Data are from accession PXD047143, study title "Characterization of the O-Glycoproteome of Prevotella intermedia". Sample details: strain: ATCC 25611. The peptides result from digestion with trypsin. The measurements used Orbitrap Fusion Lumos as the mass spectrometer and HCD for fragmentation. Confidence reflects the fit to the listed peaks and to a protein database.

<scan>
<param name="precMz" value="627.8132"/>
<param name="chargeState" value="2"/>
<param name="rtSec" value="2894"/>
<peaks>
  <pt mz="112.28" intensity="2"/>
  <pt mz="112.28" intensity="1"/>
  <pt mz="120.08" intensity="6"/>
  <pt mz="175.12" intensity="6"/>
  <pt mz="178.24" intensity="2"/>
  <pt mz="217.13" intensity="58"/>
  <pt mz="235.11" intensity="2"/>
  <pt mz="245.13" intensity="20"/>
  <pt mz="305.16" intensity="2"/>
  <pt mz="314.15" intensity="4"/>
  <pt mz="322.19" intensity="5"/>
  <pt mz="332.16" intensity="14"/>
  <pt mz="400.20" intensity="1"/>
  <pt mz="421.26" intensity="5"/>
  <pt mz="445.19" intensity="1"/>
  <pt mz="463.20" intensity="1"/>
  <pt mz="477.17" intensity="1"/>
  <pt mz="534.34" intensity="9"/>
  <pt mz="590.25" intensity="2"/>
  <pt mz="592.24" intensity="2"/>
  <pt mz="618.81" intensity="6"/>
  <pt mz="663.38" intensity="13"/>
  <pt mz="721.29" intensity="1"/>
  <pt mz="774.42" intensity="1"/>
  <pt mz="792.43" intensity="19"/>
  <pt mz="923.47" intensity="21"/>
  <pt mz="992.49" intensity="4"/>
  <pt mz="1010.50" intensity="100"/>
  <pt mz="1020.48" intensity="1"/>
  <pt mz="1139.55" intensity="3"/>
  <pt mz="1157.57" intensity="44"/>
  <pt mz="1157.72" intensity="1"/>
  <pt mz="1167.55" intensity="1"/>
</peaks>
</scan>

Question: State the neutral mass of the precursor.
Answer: The expression (m/z − 1.00728) × 2 evaluates to 1253.612 Da.

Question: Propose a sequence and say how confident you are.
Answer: PFSMEELVFR, probability 99%

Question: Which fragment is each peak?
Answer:
120.08 → immonium F
175.12 → y1
217.13 → a2
235.11 → int. FS
245.13 → b2
305.16 → y2-NH3
314.15 → b3-H2O
322.19 → y2
332.16 → b3
421.26 → y3
445.19 → b4-H2O
463.20 → b4
477.17 → int. SMEE
534.34 → y4
592.24 → b5
618.81 → precursor-H2O²⁺
663.38 → y5
721.29 → b6
774.42 → y6-H2O
792.43 → y6
923.47 → y7
992.49 → y8-H2O
1010.50 → y8
1139.55 → y9-H2O
1157.57 → y9

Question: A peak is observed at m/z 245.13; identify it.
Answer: The m/z 245.13 peak is b2, meaning the first 2 residues (PF), charge 1+.

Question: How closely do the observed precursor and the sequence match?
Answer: Calc. m/z 627.8130, error +0.3 ppm.